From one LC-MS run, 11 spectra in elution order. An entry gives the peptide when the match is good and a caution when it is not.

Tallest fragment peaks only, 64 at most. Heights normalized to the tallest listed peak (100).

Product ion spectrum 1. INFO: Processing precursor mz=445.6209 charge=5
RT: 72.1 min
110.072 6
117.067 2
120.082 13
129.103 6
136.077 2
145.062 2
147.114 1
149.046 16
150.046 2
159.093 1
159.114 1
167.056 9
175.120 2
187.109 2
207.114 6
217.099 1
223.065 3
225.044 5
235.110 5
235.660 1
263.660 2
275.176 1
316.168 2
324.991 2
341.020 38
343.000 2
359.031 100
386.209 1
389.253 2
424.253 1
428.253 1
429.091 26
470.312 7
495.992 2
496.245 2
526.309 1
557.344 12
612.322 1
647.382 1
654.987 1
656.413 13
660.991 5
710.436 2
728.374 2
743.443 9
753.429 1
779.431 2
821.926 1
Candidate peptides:
#1 SGVSDHWALDDH(cam)HALHLTR | 20%
#2 SGVSDHWALD(cam)DHHALHLTR | 5%
#3 SGVSDHWALDD(cam)HHALHLTR | 5%
#4 something else | 70%
The peaks do not settle the modification site.
Annotation for the leading candidate: immonium H at 110.072, y16^3 at 660.991, y1 at 175.120, y3 at 389.253, a2 at 117.067, y4^2 at 263.660, y12^2 at 728.374, b2 at 145.062, y6 at 710.436, immonium W at 159.093, y4 at 526.309, y7^2 at 424.253, y9^3 at 386.209

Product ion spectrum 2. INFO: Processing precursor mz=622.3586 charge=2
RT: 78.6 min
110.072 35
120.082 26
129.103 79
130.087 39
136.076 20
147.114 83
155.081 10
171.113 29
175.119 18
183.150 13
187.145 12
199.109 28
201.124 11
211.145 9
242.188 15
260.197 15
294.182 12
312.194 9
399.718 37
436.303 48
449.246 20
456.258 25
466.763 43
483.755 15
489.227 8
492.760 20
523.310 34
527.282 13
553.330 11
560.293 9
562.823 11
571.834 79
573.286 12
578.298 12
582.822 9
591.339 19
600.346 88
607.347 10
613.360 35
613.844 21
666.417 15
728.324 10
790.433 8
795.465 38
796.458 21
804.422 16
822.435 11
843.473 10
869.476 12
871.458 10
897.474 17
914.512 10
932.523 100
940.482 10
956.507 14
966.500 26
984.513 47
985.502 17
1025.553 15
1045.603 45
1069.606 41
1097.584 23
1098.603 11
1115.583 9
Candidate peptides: unassigned

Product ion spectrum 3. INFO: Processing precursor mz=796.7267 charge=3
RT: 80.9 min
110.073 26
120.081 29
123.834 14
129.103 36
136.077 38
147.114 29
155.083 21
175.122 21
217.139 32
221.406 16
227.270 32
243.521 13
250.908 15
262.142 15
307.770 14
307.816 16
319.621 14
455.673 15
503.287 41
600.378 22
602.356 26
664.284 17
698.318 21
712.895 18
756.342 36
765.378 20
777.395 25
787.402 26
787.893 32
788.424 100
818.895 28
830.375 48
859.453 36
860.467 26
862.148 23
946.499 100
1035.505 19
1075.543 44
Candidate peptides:
#1 MLGEDGQVIGPSQESAGEVGALDK selected as M+1 | 90%
Modifications: none
Protein: Cullin-7 (CUL7, Q14999)
Order not fixed by the main ion series: M1-V8, I9-Q13, G17-E18, G20-L22
Annotation: y8 at 788.424, y10 at 946.499, b8 at 830.375, y11 at 1075.543, y5 at 503.287, y1-18 at 129.103, y9 at 859.453, a2 at 217.139, y1 at 147.114, y6 at 602.356, internal GP at 155.083, y2 at 262.142

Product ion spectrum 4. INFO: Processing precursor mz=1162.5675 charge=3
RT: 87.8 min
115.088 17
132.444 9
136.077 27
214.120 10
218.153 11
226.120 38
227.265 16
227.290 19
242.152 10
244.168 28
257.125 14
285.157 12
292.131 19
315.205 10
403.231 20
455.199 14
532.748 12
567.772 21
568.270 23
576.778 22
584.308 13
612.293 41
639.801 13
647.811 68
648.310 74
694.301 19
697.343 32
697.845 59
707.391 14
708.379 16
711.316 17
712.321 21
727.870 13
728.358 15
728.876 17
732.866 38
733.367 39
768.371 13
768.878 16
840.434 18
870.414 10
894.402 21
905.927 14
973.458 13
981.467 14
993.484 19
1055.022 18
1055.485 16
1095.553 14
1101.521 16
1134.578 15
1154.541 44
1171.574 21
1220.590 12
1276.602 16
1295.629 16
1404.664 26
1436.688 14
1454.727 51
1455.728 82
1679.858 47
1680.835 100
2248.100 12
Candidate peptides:
#1 QYYQQPTATAAAVAAAAQ(deam)PQPSVAETYYQTAPK | 35%
#2 QYYQQPTATAAAVAAAAQPQPSVAETYYQTAPK selected as M+1 | 35%
#3 QYYQQPTATAAAVAAAAQPQ(deam)PSVAETYYQTAPK | 10%
#4 something else | 20%
Annotation for the leading candidate: y13 iso1 at 1455.728, y13 at 1454.727, y15 at 1679.858, y10-17 at 1154.541, y2 at 244.168, immonium Y at 136.077, y10 at 1171.574, b2 at 292.131, y15^2 at 840.434, b5 at 711.316, b12-18 at 1276.602, b3 at 455.199, y13^2 at 727.870, internal AAAA at 285.157, internal AAV at 242.152, y3 at 315.205, internal AAA at 214.120

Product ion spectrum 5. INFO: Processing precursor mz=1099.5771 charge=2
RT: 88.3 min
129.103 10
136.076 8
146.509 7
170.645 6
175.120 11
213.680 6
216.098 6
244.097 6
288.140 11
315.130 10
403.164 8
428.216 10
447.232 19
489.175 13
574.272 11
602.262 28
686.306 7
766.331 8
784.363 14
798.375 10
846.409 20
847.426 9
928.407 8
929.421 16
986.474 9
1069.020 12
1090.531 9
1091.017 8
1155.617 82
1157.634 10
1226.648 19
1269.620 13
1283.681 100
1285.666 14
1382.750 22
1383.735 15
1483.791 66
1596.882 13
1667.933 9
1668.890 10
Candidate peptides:
#1 (carb)-IMDQAITVGAPVIGLNDSGGAR | 70%
#2 something else | 30%
Annotation: y14 at 1283.681, y12 at 1155.617, y16 at 1483.791, b5 at 602.262, y15 at 1382.750, y9 at 846.409, y5 at 447.232, y13 at 1226.648, y17 at 1596.882, b2 at 288.140, y1 at 175.120, internal DQAI at 428.216, a1 at 129.103, internal DQA at 315.130, b7-18 at 798.375, y18 at 1667.933, b3 at 403.164

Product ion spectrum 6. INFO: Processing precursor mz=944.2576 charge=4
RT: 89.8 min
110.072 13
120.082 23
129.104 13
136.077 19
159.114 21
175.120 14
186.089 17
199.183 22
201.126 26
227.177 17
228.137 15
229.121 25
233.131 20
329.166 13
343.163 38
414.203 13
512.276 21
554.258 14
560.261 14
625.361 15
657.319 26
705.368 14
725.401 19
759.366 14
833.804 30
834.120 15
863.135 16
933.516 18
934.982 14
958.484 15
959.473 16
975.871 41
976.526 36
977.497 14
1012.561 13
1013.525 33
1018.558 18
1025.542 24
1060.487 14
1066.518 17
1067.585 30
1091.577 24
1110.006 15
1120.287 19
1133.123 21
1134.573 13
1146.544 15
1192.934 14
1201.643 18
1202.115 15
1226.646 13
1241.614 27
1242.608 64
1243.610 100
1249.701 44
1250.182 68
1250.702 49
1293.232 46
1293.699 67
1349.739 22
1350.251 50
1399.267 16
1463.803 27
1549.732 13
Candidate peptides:
#1 LDNASAFQGAVISPHYDSLLVKVIAHGKDHPTAATK selected as M+2 | 90%
Modifications: none
Protein: Pyruvate carboxylase, mitochondrial (PC, P11498)
Order not fixed by the main ion series: L1-D2, S5-A6, G9-A10, I12-S13, P14-H26, G27-D29, H30-K36
Annotation: y25^2 iso1 at 1350.251, y23^2 at 1249.701, y28^3 at 975.871, b3 at 343.163, y30^3 at 1067.585, a2 at 201.126, b2 at 229.121, y10 at 1025.542, immonium F at 120.082, y25^2 at 1349.739, y7 at 725.401, immonium Y at 136.077, y32^3 at 1120.287, y29^3 at 1018.558, y26^2 at 1399.267, internal GAV at 228.137, b6-18 at 554.258, y1-18 at 129.104, b4 at 414.203, immonium H at 110.072

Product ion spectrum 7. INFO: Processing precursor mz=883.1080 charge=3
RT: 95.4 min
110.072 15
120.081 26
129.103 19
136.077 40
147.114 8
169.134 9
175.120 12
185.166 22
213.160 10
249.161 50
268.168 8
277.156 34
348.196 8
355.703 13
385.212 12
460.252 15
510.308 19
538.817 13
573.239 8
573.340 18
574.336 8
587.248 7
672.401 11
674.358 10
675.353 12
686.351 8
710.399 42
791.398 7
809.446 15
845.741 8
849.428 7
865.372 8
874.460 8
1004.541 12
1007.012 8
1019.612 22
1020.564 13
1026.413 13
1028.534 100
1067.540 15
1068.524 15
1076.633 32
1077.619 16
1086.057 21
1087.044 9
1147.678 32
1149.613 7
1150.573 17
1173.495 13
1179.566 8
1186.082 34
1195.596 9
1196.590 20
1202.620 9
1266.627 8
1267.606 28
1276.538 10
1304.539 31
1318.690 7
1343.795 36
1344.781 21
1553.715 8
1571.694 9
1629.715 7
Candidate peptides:
#1 IYAEDPSNNFMPVAGPLVHLSTPR with a sodium ion in place of a proton (+21.982 Da); the site is not settled | 90%
Protein: Methylcrotonoyl-CoA carboxylase subunit alpha, mitochondrial (MCCC1, Q96RQ3)
Annotation: a2 at 249.161, y6 at 710.399, immonium Y at 136.077, y13 at 1343.795, b2 at 277.156, y22^2 at 1186.082, y11 at 1147.678, y10 at 1076.633, b11 at 1304.539, y23^2 at 1267.606, immonium F at 120.081, internal LV-28 at 185.166, y9 at 1019.612, y20^2 at 1086.057, y9^2 at 510.308, y5 at 573.340, y21^2 at 1150.573, immonium H at 110.072, y4 at 460.252, y10^2 at 538.817, y6^2 at 355.703, b10 at 1173.495, b9 at 1026.413, y1 at 175.120, y13^2 at 672.401, internal LV at 213.160, a11 at 1276.538, b14 at 1571.694, b22-18^2 at 1179.566, y11^2 at 574.336, internal PVA at 268.168, b3 at 348.196

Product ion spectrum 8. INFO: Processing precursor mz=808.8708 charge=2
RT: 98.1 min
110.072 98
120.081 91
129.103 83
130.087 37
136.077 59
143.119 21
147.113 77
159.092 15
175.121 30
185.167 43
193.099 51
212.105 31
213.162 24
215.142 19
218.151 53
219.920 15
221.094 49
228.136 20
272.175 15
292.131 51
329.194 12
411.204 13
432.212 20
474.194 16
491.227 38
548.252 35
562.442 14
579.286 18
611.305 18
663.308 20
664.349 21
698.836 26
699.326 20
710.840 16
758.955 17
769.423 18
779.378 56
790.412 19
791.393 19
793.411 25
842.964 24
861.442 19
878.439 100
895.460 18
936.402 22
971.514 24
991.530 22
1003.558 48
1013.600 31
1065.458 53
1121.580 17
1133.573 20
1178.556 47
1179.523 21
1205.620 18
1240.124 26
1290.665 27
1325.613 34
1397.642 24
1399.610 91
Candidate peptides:
#1 GYAFIEFASFEDAK, carrying a sodium ion in place of a proton (+21.982 Da) at an undetermined site | 90%
Protein: Nucleolin (NCL, P19338)
Annotation: immonium F at 120.081, b12 at 1399.610, y1-18 at 129.103, y1 at 147.113, immonium Y at 136.077, y2 at 218.151, y9 at 1065.458, b3 at 292.131, a2 at 193.099, b2 at 221.094, y10 at 1178.556, y1-17 at 130.087, y11 at 1325.613, y12^2 at 698.836, y8 at 936.402, y11^2 at 663.308

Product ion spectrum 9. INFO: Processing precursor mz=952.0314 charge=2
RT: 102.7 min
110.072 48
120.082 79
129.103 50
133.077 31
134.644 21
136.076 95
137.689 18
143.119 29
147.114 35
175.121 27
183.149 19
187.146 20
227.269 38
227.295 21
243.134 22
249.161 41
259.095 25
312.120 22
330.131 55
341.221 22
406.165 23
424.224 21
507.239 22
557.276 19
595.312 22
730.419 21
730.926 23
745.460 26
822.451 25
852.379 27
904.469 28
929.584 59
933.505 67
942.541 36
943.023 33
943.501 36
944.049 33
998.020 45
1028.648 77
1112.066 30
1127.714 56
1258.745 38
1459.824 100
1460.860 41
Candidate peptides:
#1 EEAISNMVVALKELSIR selected as M+1 | 99%
Modifications: none
Order not fixed by the main ion series: S5-N6, A10-L11, K12-I16
Annotation: y13 at 1459.824, y9 at 1028.648, y8 at 929.584, y10 at 1127.714, b3 at 330.131, y11 at 1258.745, parent-17^2 at 943.023, y1 at 175.121, y6 at 745.460, b2 at 259.095, y13^2 iso1 at 730.926, b3-18 at 312.120, y13^2 at 730.419

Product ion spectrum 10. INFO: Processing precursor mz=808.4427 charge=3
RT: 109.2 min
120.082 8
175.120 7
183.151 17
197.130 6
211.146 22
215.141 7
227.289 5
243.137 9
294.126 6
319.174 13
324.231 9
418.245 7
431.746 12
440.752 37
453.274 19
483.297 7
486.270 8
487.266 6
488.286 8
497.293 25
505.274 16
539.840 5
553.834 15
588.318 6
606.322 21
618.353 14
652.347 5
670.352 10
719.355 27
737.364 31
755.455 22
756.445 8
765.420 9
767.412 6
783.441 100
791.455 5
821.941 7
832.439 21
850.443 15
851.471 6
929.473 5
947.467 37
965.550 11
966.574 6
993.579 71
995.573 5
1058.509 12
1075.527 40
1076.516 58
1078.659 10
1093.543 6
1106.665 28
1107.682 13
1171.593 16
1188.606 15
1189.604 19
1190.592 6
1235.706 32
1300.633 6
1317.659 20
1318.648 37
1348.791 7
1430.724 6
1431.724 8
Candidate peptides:
#1 TLRDPSLPLLELQD(-h2o)IMTSVSGR | 80%
#2 something else | 20%
Annotation: b7 at 783.441, b9 at 993.579, y10 at 1075.527, b8^2 at 440.752, y9 at 947.467, b11 at 1235.706, y7 at 737.364, b10 at 1106.665, y7-18 at 719.355, b9^2 at 497.293, internal LP at 211.146, y6 at 606.322, y8-18 at 832.439, y12 at 1317.659, internal PLLE at 453.274, y11 iso1 at 1189.604, internal LP-28 at 183.151, y5 at 505.274, y11-17 at 1171.593, y8 at 850.443, b10^2 at 553.834, y11 at 1188.606, b11^2 at 618.353, y3 at 319.174, b8-18^2 at 431.746, y10-17 at 1058.509, b6 at 670.352, internal LE at 243.137, internal LPL at 324.231, b7-18 at 765.420, b9-18^2 at 488.286, y13 iso1 at 1431.724, b4 at 486.270, b2 at 215.141, b12 at 1348.791, y4 at 418.245, y1 at 175.120, y12-17 at 1300.633, y6-18 at 588.318, y13 at 1430.724, y5-18 at 487.266, b2-18 at 197.130, b6-18 at 652.347, y9-18 at 929.473

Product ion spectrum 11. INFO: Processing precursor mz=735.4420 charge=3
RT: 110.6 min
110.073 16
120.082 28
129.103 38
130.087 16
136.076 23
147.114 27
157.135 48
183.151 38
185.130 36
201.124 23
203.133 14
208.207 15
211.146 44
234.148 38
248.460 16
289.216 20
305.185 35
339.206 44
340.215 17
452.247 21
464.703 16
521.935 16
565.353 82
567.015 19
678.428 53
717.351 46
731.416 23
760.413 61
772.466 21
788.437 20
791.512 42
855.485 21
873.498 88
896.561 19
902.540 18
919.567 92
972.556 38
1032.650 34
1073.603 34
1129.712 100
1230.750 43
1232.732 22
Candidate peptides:
#1 AISAKGMTLVTPLQLLLFASK selected as M+2 | 99%
Modifications: none
Protein: ATP-dependent RNA helicase A (DHX9, Q08211)
Order not fixed by the main ion series: A1-I2, S3-M7
Annotation: y10 at 1129.712, y8 at 919.567, b9 at 873.498, y10^2 at 565.353, b8 at 760.413, y6 at 678.428, a2 at 157.135, internal PL at 211.146, internal PLQ at 339.206, y11 at 1230.750, y7 at 791.512, internal PL-28 at 183.151, b10 at 972.556, y2 at 234.148, y1-18 at 129.103, b2 at 185.130, y3 at 305.185, b11 at 1073.603, y9 at 1032.650, immonium F at 120.082, y1 at 147.114, internal IS at 201.124, y4 at 452.247, y14^2 at 772.466, b9-18 at 855.485, y8-17 at 902.540, y1-17 at 130.087

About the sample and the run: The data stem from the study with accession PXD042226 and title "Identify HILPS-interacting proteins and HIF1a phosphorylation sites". Origin (species): Homo sapiens. The sample: material: RNA pull-down eluate; treatment: bait: biotinylated sense HILPS RNA. enzyme=trypsin. MS/MS on Q Exactive, fragmentation by HCD.